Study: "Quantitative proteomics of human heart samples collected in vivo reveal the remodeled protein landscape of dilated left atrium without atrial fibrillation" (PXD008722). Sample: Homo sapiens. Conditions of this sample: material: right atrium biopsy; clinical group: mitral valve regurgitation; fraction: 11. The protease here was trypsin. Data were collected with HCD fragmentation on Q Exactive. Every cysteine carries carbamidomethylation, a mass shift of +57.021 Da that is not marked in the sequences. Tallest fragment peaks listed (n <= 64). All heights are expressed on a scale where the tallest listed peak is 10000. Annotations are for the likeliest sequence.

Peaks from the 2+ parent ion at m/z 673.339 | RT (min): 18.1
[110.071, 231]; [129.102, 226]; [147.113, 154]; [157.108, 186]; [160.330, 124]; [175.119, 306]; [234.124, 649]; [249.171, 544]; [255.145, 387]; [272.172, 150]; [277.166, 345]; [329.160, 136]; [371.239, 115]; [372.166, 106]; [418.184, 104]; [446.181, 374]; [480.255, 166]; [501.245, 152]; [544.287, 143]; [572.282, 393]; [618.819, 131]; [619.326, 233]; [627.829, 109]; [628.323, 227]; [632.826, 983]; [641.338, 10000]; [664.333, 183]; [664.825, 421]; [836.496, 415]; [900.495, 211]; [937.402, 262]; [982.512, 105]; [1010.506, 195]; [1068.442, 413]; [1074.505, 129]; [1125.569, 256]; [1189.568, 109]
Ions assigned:
641.338 precursor-CH4SO++
664.825 precursor-NH3++
836.496 y8-CH4SO+
255.145 y2-NH3+
446.181 b3+
175.119 y1+
1125.569 y10-CH4SO+
619.326 y5+
900.495 y8+
1010.506 b9-CH4SO+
157.108 y1-H2O+
664.333 precursor-H2O++
272.172 y2+
1074.505 b9+
371.239 y3+
1189.568 y10+
418.184 a3+
Candidate: RCEPIAM(+15.99)TVPR, 90%
Modifications: oxidation on M7; Molecular formula: C55H96N18O17S2; Monoisotopic mass: 1344.6642 Da; Explained intensity: 71%; Species: Homo sapiens; Residues whose order the peaks leave open: C2-E3, P4-A6, M7-T8